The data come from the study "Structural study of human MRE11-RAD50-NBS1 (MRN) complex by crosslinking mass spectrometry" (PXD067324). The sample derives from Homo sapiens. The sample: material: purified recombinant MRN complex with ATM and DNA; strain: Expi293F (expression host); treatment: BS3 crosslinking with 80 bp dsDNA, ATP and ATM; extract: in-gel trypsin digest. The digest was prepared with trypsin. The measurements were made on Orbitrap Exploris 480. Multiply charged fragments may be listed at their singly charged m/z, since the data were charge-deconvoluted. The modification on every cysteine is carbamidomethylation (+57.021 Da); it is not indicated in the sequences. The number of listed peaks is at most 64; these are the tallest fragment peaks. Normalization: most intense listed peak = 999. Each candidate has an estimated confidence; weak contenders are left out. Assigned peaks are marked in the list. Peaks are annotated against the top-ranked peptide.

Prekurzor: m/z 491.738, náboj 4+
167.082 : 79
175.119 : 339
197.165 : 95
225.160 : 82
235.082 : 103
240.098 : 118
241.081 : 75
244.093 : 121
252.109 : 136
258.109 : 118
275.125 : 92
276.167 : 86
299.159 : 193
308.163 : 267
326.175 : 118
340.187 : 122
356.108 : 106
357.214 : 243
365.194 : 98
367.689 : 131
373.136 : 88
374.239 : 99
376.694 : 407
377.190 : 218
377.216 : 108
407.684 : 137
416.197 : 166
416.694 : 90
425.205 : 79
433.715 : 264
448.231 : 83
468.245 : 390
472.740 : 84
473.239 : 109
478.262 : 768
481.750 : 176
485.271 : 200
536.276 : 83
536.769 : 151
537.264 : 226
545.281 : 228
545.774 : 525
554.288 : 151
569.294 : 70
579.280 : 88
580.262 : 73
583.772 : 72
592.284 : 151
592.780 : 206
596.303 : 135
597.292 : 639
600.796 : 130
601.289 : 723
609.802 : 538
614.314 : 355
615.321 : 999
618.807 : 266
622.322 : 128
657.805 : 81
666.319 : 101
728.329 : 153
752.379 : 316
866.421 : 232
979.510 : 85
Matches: none found
Observed mass: 1962.923 Da